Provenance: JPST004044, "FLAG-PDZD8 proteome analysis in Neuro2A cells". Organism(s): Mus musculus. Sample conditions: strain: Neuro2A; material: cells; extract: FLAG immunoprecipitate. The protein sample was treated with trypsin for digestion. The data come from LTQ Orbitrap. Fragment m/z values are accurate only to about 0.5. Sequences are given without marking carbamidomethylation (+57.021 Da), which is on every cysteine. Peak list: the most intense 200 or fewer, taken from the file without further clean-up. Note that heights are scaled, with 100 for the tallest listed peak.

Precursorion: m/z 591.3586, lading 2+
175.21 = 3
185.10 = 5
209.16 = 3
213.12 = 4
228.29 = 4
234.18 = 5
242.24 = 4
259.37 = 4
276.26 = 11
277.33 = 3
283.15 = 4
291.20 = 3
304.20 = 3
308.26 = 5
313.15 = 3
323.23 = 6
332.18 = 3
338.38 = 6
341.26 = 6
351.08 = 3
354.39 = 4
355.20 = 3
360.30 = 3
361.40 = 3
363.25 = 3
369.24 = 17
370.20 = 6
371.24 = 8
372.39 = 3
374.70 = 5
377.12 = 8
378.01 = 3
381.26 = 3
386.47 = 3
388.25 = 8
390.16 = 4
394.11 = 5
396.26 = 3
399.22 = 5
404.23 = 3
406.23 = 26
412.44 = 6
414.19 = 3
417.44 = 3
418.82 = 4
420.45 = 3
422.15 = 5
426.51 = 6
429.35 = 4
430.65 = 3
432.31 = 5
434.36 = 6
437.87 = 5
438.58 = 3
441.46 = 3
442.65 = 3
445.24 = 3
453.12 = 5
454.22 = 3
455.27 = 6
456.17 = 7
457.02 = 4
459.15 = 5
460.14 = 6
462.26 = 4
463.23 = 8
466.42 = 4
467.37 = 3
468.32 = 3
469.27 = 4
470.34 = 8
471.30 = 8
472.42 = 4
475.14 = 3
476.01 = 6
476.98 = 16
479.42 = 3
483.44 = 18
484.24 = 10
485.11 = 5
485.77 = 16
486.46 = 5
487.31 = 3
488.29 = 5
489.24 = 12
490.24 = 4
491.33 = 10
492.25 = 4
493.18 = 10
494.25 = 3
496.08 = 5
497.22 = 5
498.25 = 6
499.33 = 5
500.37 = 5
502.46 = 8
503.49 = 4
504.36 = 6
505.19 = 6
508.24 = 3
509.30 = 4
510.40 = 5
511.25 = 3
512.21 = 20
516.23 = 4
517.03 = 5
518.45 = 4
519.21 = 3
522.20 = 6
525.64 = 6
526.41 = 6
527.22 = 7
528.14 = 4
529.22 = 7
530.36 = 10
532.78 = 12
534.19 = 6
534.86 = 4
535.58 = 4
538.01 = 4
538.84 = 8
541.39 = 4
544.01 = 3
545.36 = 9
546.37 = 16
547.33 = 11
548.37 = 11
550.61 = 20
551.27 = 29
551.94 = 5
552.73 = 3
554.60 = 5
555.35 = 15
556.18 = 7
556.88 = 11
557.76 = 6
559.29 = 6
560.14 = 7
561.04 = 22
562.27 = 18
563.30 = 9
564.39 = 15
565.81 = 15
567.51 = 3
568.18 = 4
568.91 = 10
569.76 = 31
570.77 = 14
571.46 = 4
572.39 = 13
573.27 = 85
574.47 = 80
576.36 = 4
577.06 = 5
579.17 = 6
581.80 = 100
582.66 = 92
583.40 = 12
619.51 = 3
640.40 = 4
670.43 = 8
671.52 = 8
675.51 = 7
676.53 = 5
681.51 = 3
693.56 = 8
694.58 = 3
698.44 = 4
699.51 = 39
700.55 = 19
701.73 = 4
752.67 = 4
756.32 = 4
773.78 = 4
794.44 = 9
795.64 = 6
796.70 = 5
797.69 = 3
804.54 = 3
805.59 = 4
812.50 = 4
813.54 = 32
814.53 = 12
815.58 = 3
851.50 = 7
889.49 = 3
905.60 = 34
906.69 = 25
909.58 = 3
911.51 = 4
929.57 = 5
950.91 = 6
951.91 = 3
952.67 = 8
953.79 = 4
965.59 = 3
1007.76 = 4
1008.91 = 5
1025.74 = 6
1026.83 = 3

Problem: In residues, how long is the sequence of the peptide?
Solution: 11 amino acid residues.

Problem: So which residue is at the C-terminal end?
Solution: Residue: arginine (R).

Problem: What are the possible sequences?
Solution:
* IVRNPLTGVGR | confident, 99%

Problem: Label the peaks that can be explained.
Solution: [(175.21, "y1"), (369.24, "b3"), (388.25, "y4"), (483.44, "b4"), (489.24, "y5"), (490.24, "y5 isotope"), (693.56, "b6"), (694.58, "b6 isotope"), (699.51, "y7"), (700.55, "y7 isotope"), (794.44, "b7"), (813.54, "y8"), (814.53, "y8 isotope"), (1007.76, "b10")]

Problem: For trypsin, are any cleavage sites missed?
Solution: 1 missed, following R3.

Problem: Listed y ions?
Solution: y1, y4, y5, y7 and y8.

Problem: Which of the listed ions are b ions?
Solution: b3, b4, b6, b7 and b10.